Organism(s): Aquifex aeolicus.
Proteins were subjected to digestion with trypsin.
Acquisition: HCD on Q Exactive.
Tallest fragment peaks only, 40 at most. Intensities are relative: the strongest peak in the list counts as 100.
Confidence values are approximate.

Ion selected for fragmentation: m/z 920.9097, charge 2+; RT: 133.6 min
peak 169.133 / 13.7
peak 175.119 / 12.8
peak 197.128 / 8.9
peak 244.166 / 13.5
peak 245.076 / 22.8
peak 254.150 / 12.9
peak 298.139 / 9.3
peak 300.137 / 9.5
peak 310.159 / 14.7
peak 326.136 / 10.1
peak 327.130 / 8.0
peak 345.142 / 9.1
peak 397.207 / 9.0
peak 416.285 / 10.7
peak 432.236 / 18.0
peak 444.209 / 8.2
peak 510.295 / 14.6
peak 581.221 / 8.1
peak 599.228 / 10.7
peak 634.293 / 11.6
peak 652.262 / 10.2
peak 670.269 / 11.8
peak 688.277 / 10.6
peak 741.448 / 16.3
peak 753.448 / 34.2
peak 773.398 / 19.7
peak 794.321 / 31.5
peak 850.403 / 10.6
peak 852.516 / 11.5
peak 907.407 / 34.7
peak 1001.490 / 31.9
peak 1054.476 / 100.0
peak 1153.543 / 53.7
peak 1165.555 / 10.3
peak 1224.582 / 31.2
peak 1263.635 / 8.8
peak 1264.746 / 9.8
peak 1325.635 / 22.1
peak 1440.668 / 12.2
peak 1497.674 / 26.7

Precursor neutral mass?
Multiplying (m/z − 1.00728) by 2 gives a neutral mass of 1839.805 Da.

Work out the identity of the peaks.
y1 at 175.12, y3 at 432.24, y5 at 634.29, y6 at 794.32, y7 at 907.41, y8 at 1054.48, y9 at 1153.54, y10 at 1224.58, y11 at 1325.64, y13 at 1497.67, b2 at 245.08, b7 at 688.28, b3-H2O at 326.14, b6-H2O at 599.23, b7-H2O at 670.27, internal-GDTA at 345.14

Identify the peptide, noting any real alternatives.
EDVGDTAVFLC(cam)SDWAR (0.99)